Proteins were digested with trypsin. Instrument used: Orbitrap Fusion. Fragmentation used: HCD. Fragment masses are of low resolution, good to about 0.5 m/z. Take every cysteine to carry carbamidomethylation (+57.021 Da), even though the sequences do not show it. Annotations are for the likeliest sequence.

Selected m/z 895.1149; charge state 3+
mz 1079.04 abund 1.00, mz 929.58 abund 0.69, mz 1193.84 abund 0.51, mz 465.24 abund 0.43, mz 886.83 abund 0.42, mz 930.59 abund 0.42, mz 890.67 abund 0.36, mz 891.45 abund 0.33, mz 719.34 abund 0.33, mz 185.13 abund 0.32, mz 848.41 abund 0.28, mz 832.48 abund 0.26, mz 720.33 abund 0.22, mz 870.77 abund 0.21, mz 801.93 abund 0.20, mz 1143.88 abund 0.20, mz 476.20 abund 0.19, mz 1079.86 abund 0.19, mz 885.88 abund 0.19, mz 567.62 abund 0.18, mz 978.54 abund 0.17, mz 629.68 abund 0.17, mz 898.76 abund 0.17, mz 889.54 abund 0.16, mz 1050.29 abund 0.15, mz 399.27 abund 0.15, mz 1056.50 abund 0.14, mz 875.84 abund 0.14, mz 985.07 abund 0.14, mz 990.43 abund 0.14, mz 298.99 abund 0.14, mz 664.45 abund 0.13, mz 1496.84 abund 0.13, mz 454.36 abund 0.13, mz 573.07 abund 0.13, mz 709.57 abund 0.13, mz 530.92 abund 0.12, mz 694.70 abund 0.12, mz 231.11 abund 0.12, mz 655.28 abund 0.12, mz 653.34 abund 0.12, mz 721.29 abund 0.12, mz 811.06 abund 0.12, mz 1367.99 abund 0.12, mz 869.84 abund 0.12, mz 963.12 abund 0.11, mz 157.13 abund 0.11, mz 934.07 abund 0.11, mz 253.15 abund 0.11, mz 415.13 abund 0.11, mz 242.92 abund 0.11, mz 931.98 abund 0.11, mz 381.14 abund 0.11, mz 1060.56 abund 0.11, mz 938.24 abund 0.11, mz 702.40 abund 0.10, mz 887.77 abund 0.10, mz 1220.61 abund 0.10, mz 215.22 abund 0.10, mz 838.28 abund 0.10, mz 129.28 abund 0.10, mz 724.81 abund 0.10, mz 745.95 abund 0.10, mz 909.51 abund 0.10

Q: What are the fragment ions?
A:
  157.13 a2 or y1-H2O
  185.13 b2
  399.27 b4
  465.24 y9 2+
  476.20 y4
  530.92 y10 2+
  719.34 y7
  832.48 y8
  869.84 y16 2+
  898.76 y17 2+
  929.58 y9
  930.59 y9 isotope
  934.07 y18 2+
  1050.29 y20 2+
  1056.50 b11-H2O
  1060.56 y10
  1193.84 y23 2+
  1496.84 y14

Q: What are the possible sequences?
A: LAITEGMTAGELHDALMPLGADLMGR
Confidence in the match: very strong, 99%

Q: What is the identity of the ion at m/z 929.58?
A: m/z 929.58 is identified as y9, representing the last 9 residues (PLGADLMGR), charge 1+.

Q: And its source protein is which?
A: methionyl-tRNA formyltransferase (BK022_07215, A0A1S1P814), residues 153 to 178.